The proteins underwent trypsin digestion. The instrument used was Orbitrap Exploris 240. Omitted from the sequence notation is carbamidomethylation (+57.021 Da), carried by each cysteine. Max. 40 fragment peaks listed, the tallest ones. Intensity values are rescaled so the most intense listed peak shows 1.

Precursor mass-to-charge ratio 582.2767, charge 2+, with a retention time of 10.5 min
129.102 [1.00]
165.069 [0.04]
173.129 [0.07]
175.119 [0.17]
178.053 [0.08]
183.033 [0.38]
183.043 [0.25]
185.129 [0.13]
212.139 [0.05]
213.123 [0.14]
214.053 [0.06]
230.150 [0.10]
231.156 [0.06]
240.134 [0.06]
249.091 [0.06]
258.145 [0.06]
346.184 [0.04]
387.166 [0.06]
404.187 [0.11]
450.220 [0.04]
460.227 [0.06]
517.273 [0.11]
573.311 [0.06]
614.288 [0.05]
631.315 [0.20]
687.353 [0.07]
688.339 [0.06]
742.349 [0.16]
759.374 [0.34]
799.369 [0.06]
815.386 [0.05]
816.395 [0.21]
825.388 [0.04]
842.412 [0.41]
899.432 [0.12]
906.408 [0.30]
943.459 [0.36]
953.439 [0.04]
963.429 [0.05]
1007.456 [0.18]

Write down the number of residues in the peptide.
9 residues in total.

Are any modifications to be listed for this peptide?
Yes, the peptide is modified: dimethylation on the N-terminus and oxidation on M3.

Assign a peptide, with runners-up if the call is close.
(me2)-QTM(ox)QNLNDR
Confidence in the match: very likely

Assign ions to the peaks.
175.119 [y1] | 404.187 [y3] | 517.273 [y4] | 631.315 [y5] | 759.374 [y6] | 906.408 [y7] | 1007.456 [y8] | 258.145 [b2] | 614.288 [y5-17] | 842.412 [y7-64] | 943.459 [y8-64] | 240.134 [b2-18] | 387.166 [b3-18] | 742.349 [b6-18] | 129.102 [a1] | 230.150 [a2] | 249.091 [int. TM(ox)]

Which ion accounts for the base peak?
The peak at m/z 129.102 comes from a1, that is, the first residue (Q), charge 1+, minus CO.